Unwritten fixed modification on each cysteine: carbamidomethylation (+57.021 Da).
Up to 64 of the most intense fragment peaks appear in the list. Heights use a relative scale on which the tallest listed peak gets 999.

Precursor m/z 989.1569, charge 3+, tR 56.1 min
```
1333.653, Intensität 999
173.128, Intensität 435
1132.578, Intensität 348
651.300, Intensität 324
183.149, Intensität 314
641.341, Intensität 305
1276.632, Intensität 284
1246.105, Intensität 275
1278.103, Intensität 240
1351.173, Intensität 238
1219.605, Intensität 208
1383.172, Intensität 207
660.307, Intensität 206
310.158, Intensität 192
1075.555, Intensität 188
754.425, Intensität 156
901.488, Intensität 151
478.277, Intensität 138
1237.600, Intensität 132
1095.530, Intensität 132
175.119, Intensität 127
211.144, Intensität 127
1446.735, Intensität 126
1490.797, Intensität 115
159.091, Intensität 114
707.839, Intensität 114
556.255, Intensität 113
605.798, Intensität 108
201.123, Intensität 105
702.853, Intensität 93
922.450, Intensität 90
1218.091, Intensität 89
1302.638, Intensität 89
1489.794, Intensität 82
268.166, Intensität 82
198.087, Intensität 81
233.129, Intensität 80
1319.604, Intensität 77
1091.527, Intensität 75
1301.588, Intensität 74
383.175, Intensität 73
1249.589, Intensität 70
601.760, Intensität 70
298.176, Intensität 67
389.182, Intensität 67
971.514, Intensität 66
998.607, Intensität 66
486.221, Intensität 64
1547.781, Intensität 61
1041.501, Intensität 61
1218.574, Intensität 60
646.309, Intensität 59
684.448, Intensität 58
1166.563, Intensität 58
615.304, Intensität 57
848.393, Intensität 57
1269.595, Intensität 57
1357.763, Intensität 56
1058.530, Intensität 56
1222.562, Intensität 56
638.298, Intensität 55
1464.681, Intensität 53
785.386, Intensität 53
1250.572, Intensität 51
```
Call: SIPLGGM(ox)LTRESCTIGGSGSSFIYGFVR, secure, 99%
Mods: oxidation on M7 | Elemental formula: C129H205N35O41S2 | Calculated monoisotopic mass: 2964.4474 Da | Error: +0.5 ppm | Matched intensity: 61% | Cleavages seen: 16 of 27 | Organism: Drosophila melanogaster
Peak annotations: 175.12 y1 +R, 478.28 y4 +GFV, 641.34 y5 +Y, 754.43 y6 +I, 901.49 y7 +F, 1075.56 y9 +SS, 1132.58 y10 +G, 1219.61 y11 +S, 1276.63 y12 +G, 1333.65 y13 +G, 1446.74 y14 +I, 1547.78 y15 +T, 1249.59 y23²⁺, 1278.10 y24²⁺ +G, 1383.17 y26²⁺ +PL, 922.45 y26³⁺, 201.12 b2 +SI, 298.18 b3 +P, 1058.53 y9-NH3, 1246.11 y24-CH4SO²⁺, 1269.60 y24-NH3²⁺, 1351.17 y26-CH4SO²⁺, 173.13 a2, 183.15 internal IP-CO, 211.14 internal IP, 268.17 internal PLG

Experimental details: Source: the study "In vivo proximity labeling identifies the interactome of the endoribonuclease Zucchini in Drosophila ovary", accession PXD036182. Organism of origin: Drosophila melanogaster. The sample: material: ovary; genotype: transgenic Zucchini-TurboID; treatment: bait: Zucchini-TurboID; extract: streptavidin-enriched biotinylated peptides. Proteins were proteolysed with trypsin. Acquired on Orbitrap Eclipse with HCD.